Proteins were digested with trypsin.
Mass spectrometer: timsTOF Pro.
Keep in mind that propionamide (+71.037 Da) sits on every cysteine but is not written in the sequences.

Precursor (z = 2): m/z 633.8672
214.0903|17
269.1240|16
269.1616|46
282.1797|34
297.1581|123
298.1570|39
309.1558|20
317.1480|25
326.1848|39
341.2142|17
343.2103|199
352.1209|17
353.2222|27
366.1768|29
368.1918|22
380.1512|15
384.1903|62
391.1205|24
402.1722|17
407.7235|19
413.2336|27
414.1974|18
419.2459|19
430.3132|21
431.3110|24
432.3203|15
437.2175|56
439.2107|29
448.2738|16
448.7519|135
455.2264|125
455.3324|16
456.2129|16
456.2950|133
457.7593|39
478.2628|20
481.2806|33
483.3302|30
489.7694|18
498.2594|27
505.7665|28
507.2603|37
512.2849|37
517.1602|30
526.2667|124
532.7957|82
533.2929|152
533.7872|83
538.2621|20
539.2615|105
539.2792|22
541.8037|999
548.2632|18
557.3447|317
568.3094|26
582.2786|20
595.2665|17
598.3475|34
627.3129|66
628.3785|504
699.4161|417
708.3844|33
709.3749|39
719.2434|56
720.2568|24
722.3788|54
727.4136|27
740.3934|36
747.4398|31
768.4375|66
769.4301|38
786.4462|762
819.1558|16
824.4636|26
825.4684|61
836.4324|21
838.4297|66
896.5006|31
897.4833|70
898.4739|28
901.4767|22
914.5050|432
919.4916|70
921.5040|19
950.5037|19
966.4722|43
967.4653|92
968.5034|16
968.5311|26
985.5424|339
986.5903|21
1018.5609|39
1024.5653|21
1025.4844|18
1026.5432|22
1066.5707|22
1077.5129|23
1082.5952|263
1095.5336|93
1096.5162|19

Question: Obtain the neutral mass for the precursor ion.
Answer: M = (m/z − 1.00728) × 2 = 1265.720 Da.

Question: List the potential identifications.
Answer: ALPAQSAATLPAR [99%]

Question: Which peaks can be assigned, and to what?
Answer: 541.8037 is y(11) 2+; 786.4462 is y(8); 628.3785 is y(6); 914.5050 is y(9); 699.4161 is y(7); 985.5424 is y(10); 557.3447 is y(5); 1082.5952 is y(11); 343.2103 is y(3); 533.2929 is y(11)-NH3 2+; 448.7519 is y(9)-H2O 2+; 456.2950 is y(4); 455.2264 is int(PAQSA); 526.2667 is int(PAQSAA); 297.1581 is int(PAQ); 532.7957 is y(11)-H2O 2+; 897.4833 is y(9)-NH3; 768.4375 is y(8)-H2O; 384.1903 is int(PAQS); 326.1848 is y(3)-NH3; 457.7593 is y(9) 2+; 769.4301 is y(8)-NH3; 598.3475 is y(12) 2+; 282.1797 is b(3); 481.2806 is b(5); 896.5006 is y(9)-H2O; 353.2222 is b(4); 568.3094 is b(6); 968.5034 is y(10)-NH3

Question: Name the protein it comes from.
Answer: Spectrin beta chain, non-erythrocytic 1 (SPTBN1, Q01082), residues 2179 to 2191.

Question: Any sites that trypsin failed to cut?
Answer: Zero missed sites.